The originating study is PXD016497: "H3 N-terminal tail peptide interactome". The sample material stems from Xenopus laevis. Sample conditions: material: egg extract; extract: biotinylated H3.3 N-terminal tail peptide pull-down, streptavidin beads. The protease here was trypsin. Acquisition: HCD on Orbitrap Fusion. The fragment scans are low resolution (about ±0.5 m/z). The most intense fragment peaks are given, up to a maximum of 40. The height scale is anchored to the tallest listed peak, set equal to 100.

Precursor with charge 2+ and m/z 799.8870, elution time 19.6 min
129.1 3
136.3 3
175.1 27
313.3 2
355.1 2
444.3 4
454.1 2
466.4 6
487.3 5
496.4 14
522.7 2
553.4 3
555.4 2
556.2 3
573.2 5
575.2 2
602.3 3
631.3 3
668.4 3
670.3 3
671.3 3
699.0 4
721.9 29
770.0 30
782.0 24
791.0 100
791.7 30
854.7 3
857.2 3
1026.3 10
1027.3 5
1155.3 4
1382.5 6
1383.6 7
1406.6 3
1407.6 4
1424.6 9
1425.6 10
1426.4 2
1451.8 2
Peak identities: 175.1 y_1; 444.3 y_3; 487.3 y_7-H2O^2; 496.4 y_7^2; 556.2 y_4-NH3; 573.2 y_4; 670.3 y_5-H2O; 671.3 y_5-NH3; 791.0 parent-H2O^2; 791.7 parent-NH3^2; 1026.3 b_8; 1027.3 b_8+i; 1155.3 b_9; 1383.6 y_10; 1406.6 b_11-H2O; 1407.6 b_11-NH3; 1424.6 b_11
Match: TNYNDRFDEIRR (high)
Modifications: none | Error: -0.2 ppm | Matched intensity: 62% | Residues the ladder does not order: T1-N2, Y3-D5, R6-D8, I10-R11